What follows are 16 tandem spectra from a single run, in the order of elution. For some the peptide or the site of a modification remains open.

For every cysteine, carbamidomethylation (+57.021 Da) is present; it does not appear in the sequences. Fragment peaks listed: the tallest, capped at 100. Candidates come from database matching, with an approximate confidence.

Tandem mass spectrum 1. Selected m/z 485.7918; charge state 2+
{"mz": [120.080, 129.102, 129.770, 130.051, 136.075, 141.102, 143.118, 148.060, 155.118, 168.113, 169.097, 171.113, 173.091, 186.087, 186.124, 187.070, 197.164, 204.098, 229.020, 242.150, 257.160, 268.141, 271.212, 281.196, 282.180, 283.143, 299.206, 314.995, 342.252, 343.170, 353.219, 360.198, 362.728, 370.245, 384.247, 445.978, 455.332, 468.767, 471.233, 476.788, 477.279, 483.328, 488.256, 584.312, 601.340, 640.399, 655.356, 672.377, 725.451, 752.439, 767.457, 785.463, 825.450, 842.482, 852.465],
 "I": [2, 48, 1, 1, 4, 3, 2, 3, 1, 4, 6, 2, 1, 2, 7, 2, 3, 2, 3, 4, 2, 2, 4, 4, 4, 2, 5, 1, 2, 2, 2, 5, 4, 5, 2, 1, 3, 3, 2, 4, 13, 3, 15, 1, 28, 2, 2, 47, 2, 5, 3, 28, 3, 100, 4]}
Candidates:
1) KGLALQRQG (99%)
Formula: C41H75N15O12 | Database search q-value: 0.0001 | Taxon: Homo sapiens | Order taken from the database: Q8-G9
Fragment matches:
842.482  y8
672.377  y6
601.340  y5
785.463  y7
488.256  y4
477.279  prec-NH3(2+)
186.124  b2
169.097  b2-NH3
370.245  b4
360.198  y3
299.206  b3
476.788  prec-H2O(2+)
271.212  a3
281.196  b3-H2O
282.180  b3-NH3
242.150  int. LQ
168.113  b2-H2O
483.328  b5
825.450  y8-NH3
455.332  a5
204.098  y2
171.113  int. GL
187.070  y2-NH3
471.233  y4-NH3
343.170  y3-NH3
384.247  b7(2+)
143.118  int. GL-CO
342.252  a4
186.087  y2-H2O
655.356  y6-NH3
353.219  b4-NH3
584.312  y5-NH3

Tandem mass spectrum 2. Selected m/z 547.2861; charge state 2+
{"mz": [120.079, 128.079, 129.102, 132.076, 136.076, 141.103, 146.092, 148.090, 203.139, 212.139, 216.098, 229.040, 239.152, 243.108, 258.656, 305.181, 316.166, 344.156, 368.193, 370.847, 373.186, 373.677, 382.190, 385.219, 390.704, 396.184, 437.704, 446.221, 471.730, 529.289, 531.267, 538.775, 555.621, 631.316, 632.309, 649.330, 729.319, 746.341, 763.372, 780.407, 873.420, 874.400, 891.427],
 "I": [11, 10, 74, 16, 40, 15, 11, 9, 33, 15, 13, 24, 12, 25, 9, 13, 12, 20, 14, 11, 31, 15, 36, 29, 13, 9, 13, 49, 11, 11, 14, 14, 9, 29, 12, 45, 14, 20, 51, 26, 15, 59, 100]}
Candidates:
1) KQQYTNQLA (98%)
Formula: C47H76N14O16 | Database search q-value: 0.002 | Taxon: Homo sapiens | Order taken from the database: K1-Q3, Y4-T5, L8-A9
Fragment matches:
891.427  b7
874.400  b7-NH3
763.372  b6
446.221  b7(2+)
649.330  b5
136.076  Imm-Y
382.190  b6(2+)
203.139  y2
373.186  b6-H2O(2+)
385.219  b3
631.316  b5-H2O
243.108  int. NQ
746.341  b6-NH3
344.156  int. TNQ
373.677  b6-NH3(2+)
873.420  b7-H2O
538.775  prec-NH3(2+)
368.193  b3-NH3
216.098  int. TN
437.704  b7-NH3(2+)
316.166  b5-H2O(2+)
632.309  b5-NH3
239.152  b2-H2O

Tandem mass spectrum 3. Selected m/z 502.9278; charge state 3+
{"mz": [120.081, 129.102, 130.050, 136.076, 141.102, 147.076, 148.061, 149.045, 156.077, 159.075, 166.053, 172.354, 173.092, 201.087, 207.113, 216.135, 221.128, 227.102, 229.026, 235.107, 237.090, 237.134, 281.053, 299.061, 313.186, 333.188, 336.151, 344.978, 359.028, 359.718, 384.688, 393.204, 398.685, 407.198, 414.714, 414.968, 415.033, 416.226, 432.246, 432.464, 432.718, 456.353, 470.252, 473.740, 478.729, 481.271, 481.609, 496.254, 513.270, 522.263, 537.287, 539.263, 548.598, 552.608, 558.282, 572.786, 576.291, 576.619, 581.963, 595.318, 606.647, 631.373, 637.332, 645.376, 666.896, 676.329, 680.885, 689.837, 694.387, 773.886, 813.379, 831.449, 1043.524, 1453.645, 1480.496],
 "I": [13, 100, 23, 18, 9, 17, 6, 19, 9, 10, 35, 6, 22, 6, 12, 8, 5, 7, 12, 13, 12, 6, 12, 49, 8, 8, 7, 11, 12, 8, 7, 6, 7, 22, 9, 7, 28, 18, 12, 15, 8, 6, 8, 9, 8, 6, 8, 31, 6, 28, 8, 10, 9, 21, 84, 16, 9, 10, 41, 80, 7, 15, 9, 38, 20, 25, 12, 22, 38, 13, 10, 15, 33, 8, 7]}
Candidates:
1) KSFTPDHVVYARS (99%)
Formula: C68H103N19O20 | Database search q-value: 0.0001 | Taxon: Homo sapiens | Order taken from the database: A11-S13
Fragment matches:
595.318  y5
694.387  y6
1043.524  y9
496.254  y4
522.263  y9(2+)
676.329  b6
689.837  y12(2+)
407.198  b7(2+)
416.226  y7(2+)
136.076  Imm-Y
572.786  y10(2+)
831.449  y7
120.081  Imm-F
813.379  b7
473.740  y8(2+)
216.135  b2
333.188  y3
398.685  b7-NH3(2+)

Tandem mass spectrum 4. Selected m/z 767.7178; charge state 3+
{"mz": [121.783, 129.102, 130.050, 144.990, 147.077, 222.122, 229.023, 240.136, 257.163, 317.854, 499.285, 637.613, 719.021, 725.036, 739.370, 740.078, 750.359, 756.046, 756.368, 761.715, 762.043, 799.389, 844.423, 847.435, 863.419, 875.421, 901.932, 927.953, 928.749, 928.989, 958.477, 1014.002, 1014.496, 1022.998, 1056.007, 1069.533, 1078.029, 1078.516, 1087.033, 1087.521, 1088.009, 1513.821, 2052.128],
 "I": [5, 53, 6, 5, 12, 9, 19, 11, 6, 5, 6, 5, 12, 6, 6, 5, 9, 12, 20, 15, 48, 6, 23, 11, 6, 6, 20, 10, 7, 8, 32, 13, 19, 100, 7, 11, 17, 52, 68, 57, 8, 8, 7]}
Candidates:
1) KQEIDNARELQEQRDSLTQ (90%)
Formula: C93H157N31O37 | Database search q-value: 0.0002 | Taxon: Homo sapiens | Order taken from the database: N6-A7, R8-E12, Q13-T18
Fragment matches:
1022.998  y17(2+)
1087.033  y18(2+)
1087.521  y9-NH3
1078.516  y18-NH3(2+)
762.043  prec-NH3(3+)
958.477  y16(2+)
844.423  y14(2+)
901.932  y15(2+)
1014.496  y17-NH3(2+)
1078.029  b18(2+)
761.715  prec-H2O(3+)
1014.002  y17-H2O(2+)
147.077  y1
240.136  b2-NH3
847.435  y7
1069.533  b18-NH3(2+)
257.163  b2
130.050  y1-NH3
799.389  b7
499.285  b4

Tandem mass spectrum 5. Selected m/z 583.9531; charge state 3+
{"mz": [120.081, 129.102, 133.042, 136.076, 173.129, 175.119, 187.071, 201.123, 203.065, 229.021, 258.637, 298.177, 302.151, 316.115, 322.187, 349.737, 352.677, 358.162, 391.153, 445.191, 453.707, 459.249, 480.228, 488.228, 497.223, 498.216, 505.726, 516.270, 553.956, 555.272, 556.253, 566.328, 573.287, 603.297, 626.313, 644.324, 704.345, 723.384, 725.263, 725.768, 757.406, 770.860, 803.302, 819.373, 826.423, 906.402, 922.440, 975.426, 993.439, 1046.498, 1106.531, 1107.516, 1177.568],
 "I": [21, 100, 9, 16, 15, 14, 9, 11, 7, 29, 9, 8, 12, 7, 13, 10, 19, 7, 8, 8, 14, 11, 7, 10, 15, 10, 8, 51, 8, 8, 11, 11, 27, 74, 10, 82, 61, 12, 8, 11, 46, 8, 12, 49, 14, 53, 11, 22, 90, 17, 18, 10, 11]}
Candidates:
1) KSLEDALSSDTSGHFR (90%)
Formula: C73H116N22O28 | Order taken from the database: K1-D5
Fragment matches:
993.439  y9
644.324  b6
603.297  y5
704.345  y6
906.402  y8
516.270  y4
819.373  y7
757.406  b7
573.287  b5
975.426  y9-H2O
120.081  Imm-F
352.677  y6(2+)
1106.531  y10
1046.498  b10
173.129  int. SL-CO
497.223  y9(2+)
826.423  b8-H2O
453.707  y8(2+)
175.119  y1
322.187  y2
302.151  y5(2+)
459.249  y3
1177.568  y11
201.123  int. SL
626.313  b6-H2O
258.637  y4(2+)
187.071  int. DA
445.191  y8-NH3(2+)
555.272  b5-H2O
203.065  int. SD
358.162  int. LED
316.115  int. EDA

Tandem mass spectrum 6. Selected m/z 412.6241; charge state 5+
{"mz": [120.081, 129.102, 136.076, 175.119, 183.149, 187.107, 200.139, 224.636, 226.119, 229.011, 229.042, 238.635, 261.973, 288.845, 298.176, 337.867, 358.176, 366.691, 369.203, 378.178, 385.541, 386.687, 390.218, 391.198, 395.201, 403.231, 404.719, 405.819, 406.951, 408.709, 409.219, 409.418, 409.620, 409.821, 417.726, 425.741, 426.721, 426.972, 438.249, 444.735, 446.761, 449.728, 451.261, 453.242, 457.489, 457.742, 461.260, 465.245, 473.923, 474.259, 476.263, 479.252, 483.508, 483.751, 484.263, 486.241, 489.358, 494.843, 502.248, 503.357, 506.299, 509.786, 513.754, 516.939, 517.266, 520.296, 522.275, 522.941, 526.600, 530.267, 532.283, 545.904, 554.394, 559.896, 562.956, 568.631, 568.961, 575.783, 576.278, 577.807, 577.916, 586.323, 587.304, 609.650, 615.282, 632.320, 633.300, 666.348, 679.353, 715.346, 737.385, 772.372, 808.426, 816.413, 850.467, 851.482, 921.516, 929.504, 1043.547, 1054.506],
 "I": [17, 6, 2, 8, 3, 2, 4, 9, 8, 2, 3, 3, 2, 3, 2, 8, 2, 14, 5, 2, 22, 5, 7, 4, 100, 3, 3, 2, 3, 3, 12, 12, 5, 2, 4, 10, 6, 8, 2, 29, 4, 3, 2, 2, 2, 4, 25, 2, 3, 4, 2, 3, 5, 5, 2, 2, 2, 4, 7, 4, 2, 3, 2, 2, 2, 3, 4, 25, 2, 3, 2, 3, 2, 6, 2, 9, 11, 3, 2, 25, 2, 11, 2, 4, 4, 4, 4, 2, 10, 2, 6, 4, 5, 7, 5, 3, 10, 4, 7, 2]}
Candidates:
1) KNLHFRLFDVGGQRSER (99%)
Formula: C90H143N31O25 | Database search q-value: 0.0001 | Taxon: Homo sapiens | Order taken from the database: K1-L3, G12-R14, S15-E16
Fragment matches:
395.201  y7(2+)
444.735  y8(2+)
522.941  y13(3+)
577.807  b9-NH3(2+)
120.081  Imm-F
366.691  y6(2+)
409.219  prec-NH3(5+)
409.418  prec-NH3(5+)+i
568.961  y14(3+)+i
586.323  b9(2+)
568.631  y14(3+)
175.119  y1
226.119  b2-NH3
390.218  b6-NH3(2+)
502.248  y9(2+)
386.687  y7-NH3(2+)
409.620  prec-NH3(5+)+2i
391.198  y3
446.761  b7-NH3(2+)
772.372  y7-NH3
474.259  y12(3+)+i
632.320  y11(2+)
473.923  y12(3+)
575.783  y10(2+)
238.635  b4-NH3(2+)
530.267  y4-NH3
520.296  b8-NH3(2+)
409.821  prec-NH3(5+)+3i
532.283  int. RLFD
358.176  y6-NH3(2+)
476.263  b4-NH3
715.346  y6-NH3

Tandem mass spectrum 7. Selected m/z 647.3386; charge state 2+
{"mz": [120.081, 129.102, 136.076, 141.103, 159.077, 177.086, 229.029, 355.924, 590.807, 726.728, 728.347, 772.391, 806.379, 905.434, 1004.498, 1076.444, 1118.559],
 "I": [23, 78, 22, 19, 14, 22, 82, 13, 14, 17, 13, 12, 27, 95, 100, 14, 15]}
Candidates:
1) KFQGEDTVVIAS (90%)
Formula: C57H92N14O20 | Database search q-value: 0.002 | Taxon: Homo sapiens | Order taken from the database: K1-T7, A11-S12
Fragment matches:
1004.498  b9
905.434  b8
806.379  b7
120.081  Imm-F
177.086  y2
159.077  y2-H2O

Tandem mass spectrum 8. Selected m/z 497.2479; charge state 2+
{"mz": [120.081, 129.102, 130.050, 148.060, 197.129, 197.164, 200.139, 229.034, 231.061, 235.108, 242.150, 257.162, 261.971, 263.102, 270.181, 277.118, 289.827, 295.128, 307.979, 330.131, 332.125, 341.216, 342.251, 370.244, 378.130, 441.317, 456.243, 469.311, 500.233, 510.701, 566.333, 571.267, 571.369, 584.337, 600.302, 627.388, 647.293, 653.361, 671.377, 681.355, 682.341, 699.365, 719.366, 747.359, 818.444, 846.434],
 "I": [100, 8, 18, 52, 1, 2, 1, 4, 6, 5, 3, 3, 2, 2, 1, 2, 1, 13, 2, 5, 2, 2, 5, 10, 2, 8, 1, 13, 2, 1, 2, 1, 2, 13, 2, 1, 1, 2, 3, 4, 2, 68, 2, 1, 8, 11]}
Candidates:
1) KAGLVDDFE (99%)
Formula: C44H68N10O16 | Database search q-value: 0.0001 | Taxon: Homo sapiens | Order taken from the database: K1-A2
Fragment matches:
120.081  Imm-F
699.365  b7
148.060  y1
130.050  y1-H2O
469.311  b5
584.337  b6
295.128  y2
846.434  b8
370.244  b4
441.317  a5
818.444  a8
231.061  int. DD
342.251  a4
330.131  int. VDD
235.108  int. DF-CO
681.355  b7-H2O
242.150  int. AGL
257.162  b3
341.216  int. AGLV
566.333  b6-H2O
277.118  y2-H2O
378.130  int. DDF
682.341  b7-NH3
263.102  int. DF
270.181  int. GLV
200.139  b2

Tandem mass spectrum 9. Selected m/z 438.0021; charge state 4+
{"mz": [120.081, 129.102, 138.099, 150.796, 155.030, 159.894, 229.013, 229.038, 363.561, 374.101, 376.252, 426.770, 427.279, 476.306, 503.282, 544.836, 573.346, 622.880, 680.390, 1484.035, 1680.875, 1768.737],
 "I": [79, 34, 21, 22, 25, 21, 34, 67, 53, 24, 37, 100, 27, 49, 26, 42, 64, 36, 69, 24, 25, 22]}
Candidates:
1) KNFDVGHVPIRLPRT (90%)
Formula: C79H129N25O20 | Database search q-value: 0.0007 | Taxon: Homo sapiens | Order taken from the database: K1-F3, P9-T15
Fragment matches:
426.770  y7(2+)
120.081  Imm-F
680.390  y12(2+)
573.346  y10(2+)
363.561  y9(3+)
476.306  y8(2+)
544.836  y9(2+)
622.880  y11(2+)

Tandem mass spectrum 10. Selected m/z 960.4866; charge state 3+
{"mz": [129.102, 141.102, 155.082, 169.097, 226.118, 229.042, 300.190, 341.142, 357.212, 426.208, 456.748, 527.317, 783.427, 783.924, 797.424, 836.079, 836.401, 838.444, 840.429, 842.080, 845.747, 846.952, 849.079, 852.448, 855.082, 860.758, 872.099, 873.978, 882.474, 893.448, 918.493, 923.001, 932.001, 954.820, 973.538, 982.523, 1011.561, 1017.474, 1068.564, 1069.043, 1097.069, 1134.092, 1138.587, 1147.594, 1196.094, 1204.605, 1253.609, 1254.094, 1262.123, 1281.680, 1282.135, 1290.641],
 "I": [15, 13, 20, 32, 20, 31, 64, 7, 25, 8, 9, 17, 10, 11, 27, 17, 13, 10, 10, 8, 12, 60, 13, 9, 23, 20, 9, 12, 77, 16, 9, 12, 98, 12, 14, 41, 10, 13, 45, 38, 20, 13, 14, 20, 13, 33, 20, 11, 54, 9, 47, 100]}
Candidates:
1) KGIIDSTHTEQRQVVAVTGDGTNDGPAL (90%)
Formula: C120H199N37O45 | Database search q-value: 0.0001 | Taxon: Homo sapiens | Order taken from the database: K1-D5, S6-H8, T9-V14, G19-D20, P26-L28
Fragment matches:
1290.641  b25(2+)
932.001  b17(2+)
882.474  b16(2+)
300.190  y3
846.952  b15(2+)
1262.123  b24(2+)
1282.135  b25-NH3(2+)
1068.564  b20(2+)
982.523  b18(2+)
1204.605  b23(2+)
169.097  b2-NH3
797.424  b14(2+)
357.212  y4
155.082  int. GP
1253.609  b24-NH3(2+)
1097.069  b21(2+)
226.118  int. GPA
1147.594  b22(2+)
527.317  b5
973.538  b18-H2O(2+)
1138.587  b22-H2O(2+)
141.102  b3-H2O(2+)
1196.094  b23-NH3(2+)
923.001  b17-H2O(2+)
873.978  b16-NH3(2+)
954.820  prec-NH3(3+)
838.444  b15-NH3(2+)
852.448  b8
341.142  int. DGPA

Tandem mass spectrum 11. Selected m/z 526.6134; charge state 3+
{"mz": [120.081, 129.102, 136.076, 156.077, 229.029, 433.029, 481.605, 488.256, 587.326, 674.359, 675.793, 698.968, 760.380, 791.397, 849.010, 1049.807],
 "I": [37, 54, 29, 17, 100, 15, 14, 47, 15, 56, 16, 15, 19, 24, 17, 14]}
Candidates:
1) KTLDFDALSVGQRGA (90%)
Formula: C68H112N20O23 | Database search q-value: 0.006 | Taxon: Homo sapiens | Order taken from the database: K1-A7, G11-A15
Fragment matches:
674.359  y7
488.256  y5
120.081  Imm-F
791.397  b7
587.326  y6

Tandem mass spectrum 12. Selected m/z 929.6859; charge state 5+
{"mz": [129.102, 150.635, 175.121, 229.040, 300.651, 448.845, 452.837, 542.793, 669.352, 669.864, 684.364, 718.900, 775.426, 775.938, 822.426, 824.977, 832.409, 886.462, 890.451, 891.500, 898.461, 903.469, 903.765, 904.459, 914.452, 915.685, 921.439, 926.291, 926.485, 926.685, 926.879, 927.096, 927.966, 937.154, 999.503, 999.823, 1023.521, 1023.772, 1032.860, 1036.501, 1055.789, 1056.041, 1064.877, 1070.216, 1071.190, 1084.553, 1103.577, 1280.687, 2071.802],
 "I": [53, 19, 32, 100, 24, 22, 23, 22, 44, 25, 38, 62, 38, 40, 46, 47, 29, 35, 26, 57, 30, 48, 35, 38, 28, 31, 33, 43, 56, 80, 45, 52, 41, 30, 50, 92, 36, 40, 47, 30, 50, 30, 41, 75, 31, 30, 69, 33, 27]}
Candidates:
1) KAIIEKEYQPHVIVSTTGPNPFTTLTDRELEEYRREVER (60%)
Fragment matches:
926.685  prec-NH3(5+)+2i
1070.216  y27(3+)
1103.577  b20(2+)
718.900  b12(2+)
926.485  prec-NH3(5+)+i
999.503  y25(3+)
824.977  b14(2+)
926.879  prec-NH3(5+)+3i
669.352  b11(2+)
926.291  prec-NH3(5+)
775.426  b13(2+)
175.121  y1

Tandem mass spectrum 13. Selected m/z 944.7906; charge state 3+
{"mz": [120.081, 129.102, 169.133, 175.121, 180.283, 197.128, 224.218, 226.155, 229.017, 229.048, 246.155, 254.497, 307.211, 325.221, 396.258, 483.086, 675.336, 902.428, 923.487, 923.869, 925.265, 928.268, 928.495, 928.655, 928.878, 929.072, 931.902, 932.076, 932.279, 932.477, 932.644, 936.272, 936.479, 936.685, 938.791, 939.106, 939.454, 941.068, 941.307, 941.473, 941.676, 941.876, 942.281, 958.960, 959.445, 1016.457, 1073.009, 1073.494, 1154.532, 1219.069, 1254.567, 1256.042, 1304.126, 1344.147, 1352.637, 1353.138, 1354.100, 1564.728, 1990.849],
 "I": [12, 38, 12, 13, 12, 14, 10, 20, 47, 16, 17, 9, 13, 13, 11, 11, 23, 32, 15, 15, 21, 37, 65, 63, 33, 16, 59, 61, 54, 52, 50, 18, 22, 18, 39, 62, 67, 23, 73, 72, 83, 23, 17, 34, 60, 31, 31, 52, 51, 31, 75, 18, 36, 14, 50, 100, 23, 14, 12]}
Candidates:
1) KPVAEYIDQQFEQYFRDESGLNR (90%)
Formula: C126H186N34O41 | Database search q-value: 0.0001 | Taxon: Homo sapiens | Order taken from the database: Q9-D17, E18-N22
Fragment matches:
1353.138  y22(2+)+i
1254.567  y20(2+)
939.106  prec-NH3(3+)
1154.532  y18(2+)
1352.637  y22(2+)
938.791  prec-H2O(3+)
1304.126  y21(2+)
958.960  y15(2+)
1219.069  y19(2+)
1073.009  y17(2+)
1016.457  y16(2+)
675.336  y6
226.155  b2
1344.147  y22-NH3(2+)
307.211  b3-H2O
325.221  b3
175.121  y1
120.081  Imm-F
396.258  b4

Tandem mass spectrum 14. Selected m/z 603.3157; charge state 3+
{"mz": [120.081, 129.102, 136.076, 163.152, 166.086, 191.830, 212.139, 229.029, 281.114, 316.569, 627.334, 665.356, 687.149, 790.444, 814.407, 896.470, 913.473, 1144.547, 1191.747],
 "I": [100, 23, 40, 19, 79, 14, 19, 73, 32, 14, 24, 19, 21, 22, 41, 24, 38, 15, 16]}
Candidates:
1) KM(ox)LLYTEVTRYLDF (90%)
Formula: C84H130N18O24S | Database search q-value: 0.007 | Order taken from the database: K1-E7, T9-L12
Fragment matches:
120.081  Imm-F
166.086  y1
814.407  y6
136.076  Imm-Y
913.473  y7
281.114  y2
212.139  b2-CH4SO

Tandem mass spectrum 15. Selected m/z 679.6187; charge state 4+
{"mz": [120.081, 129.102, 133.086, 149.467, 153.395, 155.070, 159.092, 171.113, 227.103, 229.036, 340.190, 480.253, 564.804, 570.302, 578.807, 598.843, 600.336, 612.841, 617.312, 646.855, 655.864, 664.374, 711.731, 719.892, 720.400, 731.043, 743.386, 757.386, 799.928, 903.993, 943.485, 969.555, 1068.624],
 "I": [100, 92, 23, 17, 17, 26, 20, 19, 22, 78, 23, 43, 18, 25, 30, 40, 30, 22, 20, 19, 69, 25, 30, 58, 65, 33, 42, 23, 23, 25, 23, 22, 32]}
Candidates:
1) KKTAHSFEQVLTDITDAIKLDSGVV (60%)
Fragment matches:
120.081  Imm-F
129.102  b2(2+)
743.386  b13(2+)
578.807  b10(2+)
943.485  b17(2+)
799.928  b14(2+)
171.113  b3-NH3(2+)

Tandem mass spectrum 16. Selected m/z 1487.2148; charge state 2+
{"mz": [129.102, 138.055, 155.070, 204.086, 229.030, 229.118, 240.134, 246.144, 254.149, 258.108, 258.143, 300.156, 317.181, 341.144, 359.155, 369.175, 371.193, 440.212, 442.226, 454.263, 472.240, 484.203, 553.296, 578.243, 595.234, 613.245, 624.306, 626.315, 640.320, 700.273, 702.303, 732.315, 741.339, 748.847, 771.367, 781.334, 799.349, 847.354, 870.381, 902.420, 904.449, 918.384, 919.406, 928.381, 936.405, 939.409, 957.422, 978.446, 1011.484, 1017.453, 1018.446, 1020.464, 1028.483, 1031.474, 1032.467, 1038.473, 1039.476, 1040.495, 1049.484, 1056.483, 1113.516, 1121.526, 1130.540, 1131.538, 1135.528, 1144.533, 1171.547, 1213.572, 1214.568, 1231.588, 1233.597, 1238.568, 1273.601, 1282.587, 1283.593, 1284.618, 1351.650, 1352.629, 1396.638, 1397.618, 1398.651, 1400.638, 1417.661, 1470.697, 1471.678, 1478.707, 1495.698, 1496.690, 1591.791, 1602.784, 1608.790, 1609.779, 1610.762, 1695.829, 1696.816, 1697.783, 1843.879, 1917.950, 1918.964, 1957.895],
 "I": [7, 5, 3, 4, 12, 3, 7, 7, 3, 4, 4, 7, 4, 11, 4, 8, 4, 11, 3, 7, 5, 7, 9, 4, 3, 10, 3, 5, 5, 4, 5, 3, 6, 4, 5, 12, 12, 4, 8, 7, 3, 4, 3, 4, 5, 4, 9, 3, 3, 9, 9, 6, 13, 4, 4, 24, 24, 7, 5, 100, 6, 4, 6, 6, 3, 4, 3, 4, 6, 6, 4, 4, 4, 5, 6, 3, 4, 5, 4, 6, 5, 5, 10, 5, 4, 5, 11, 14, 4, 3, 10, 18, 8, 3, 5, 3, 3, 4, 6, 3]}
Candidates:
1) KEPVGDDESVPENVLSFDDLTADALANL (99%)
Formula: C128H201N31O50 | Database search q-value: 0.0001 | Taxon: Homo sapiens | Order taken from the database: K1-E2, P3-V4, G5-D6, P11-E12, D19-L25, N27-L28
Fragment matches:
1056.483  b10
1039.476  b10-NH3
1038.473  b10-H2O
1496.690  b14+i
1028.483  a10
341.144  int. PEN
440.212  int. VPEN
1495.698  b14
1608.790  b15
613.245  int. PVGDDE
957.422  b9
553.296  int. PENVL
369.175  int. PVGD
870.381  b8
246.144  y2
454.263  b4
240.134  b2-H2O
300.156  y3-NH3
484.203  int. PVGDD
1918.964  y18+i
1283.593  b12+i
1131.538  y11
741.339  b7
626.315  b6
1478.707  prec-NH3(2+)
1282.587  b12
359.155  int. TADA
371.193  int. ADAL
1396.638  b13
939.409  b9-H2O
317.181  y3
258.108  int. ADA
258.143  b2
1917.950  y18
1135.528  b11-H2O
1957.895  b18
229.118  y2-NH3
1695.829  b16
254.149  int. PVG

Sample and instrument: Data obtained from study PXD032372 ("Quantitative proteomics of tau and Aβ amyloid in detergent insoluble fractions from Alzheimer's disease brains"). Organism of origin: Homo sapiens. Recorded for this sample: material: frontal cortex; clinical group: Alzheimer's disease. Protease used: Lys-N. These are HCD spectra acquired on Orbitrap Eclipse.